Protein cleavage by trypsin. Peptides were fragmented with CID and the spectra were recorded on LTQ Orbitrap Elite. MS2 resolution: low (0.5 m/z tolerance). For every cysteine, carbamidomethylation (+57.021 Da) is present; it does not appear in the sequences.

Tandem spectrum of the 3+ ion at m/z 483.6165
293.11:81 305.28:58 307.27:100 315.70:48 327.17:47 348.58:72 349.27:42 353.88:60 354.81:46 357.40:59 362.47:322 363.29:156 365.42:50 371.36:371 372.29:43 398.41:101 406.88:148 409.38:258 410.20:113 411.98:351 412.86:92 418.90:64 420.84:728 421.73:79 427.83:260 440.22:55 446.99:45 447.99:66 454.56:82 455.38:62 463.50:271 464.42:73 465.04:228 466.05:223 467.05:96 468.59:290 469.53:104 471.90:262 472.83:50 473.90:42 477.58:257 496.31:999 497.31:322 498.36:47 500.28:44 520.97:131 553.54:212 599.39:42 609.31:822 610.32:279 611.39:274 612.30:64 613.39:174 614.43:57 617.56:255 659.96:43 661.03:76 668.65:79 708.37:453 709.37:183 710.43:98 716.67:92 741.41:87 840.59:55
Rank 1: KRSGAIQVLSSFR - secure, 99%
Precursor mass error: +1.2 ppm
Intensity explained: 54%
Backbone bonds with an ion: 7 of 12
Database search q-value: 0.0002
Species: Homo sapiens
Fragment ions: 307.27 b6^2; 362.47 b7-H2O^2; 371.36 b7^2; 409.38 y3; 411.98 b8-H2O^2; 418.90 y7^2; 420.84 b8^2; 496.31 y4; 497.31 y4 13C; 500.28 b5; 520.97 b10^2; 609.31 y5; 610.32 y5 13C; 613.39 b6; 614.43 b6 13C; 661.03 y12^2; 708.37 y6; 709.37 y6 13C; 741.41 b7; 840.59 b8